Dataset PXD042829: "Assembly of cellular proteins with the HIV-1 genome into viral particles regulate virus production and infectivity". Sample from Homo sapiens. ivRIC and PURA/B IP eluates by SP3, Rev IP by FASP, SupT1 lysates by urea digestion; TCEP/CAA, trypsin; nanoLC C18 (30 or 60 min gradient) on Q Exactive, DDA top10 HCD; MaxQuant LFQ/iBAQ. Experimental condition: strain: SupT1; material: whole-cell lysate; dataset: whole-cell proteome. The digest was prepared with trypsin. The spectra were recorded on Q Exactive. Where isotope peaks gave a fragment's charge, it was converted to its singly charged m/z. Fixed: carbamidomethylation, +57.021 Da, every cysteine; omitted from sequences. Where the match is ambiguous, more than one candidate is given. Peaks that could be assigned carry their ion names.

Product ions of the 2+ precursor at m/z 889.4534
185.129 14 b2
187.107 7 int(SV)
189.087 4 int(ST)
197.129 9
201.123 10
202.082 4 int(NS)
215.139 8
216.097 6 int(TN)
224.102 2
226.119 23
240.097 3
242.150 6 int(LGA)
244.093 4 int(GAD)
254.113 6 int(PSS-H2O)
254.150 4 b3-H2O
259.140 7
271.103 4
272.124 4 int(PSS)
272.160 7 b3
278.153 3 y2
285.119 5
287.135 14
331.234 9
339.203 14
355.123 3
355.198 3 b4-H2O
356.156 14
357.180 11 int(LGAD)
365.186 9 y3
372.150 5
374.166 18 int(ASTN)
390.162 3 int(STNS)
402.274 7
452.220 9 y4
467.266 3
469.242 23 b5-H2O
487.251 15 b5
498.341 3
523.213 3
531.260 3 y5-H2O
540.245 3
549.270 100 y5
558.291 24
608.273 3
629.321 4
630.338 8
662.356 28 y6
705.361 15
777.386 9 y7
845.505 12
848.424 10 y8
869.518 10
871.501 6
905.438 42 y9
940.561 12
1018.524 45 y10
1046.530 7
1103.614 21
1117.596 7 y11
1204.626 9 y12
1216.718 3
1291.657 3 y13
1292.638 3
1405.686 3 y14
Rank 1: LASTNSSVLGADLPSSMK
Chance of being right: 99%
Chemical formula: C74H128N20O28S; Precursor error: -0.3 ppm; Bond coverage: 15 of 17; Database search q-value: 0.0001; Species: Homo sapiens; Neutral mass: 1776.892 Da